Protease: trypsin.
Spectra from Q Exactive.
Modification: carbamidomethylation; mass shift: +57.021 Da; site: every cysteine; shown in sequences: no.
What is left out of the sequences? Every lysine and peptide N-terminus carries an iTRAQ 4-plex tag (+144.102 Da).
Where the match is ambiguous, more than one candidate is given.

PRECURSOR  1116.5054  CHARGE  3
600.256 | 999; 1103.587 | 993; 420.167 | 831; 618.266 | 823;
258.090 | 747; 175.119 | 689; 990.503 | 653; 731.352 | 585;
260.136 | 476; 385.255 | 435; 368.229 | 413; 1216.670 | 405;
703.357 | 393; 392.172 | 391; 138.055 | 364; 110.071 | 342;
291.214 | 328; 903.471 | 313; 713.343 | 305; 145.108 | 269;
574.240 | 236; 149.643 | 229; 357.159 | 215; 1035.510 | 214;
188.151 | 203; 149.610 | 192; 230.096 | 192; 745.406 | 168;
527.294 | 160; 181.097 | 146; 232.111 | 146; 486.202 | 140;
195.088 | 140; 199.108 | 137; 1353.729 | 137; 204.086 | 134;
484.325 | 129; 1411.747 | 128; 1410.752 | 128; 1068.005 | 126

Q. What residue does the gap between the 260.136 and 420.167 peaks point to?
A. Taking the difference yields 160.031, in agreement with cysteine (C) with carbamidomethylation, residue mass 160.031.

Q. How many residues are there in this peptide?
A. Residues: 28.

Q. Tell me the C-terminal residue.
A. It is arginine (R).

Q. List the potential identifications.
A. DCPTLPCVEGCECQSGHILSGTTCVPLR
Confidence: very strong, 99%

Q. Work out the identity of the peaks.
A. 175.119 -> y1, 385.255 -> y3, 484.325 -> y4, 745.406 -> y6, 903.471 -> y8, 990.503 -> y9, 1103.587 -> y10, 1216.670 -> y11, 1353.729 -> y12, 1410.752 -> y13, 260.136 -> b1, 420.167 -> b2, 618.266 -> b4, 731.352 -> b5, 368.229 -> y3-NH3, 600.256 -> b4-H2O, 713.343 -> b5-H2O, 392.172 -> a2, 703.357 -> a5, 181.097 -> PT-H2O internal, 195.088 -> GH internal, 199.108 -> PT internal, 230.096 -> CP-CO internal, 258.090 -> CP internal, 357.159 -> PCV internal, 486.202 -> PCVE internal, 110.071 -> imm. H, 145.108 -> intact tag, 1411.747 -> y13 M+1

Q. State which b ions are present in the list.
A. b1, b2, b4 and b5.

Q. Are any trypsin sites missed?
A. None present.

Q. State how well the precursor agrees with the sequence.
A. A theoretical m/z of 1116.5071 puts the error at -1.5 ppm.

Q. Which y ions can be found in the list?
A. y1, y3, y4, y6, y8, y9, y10, y11, y12 and y13.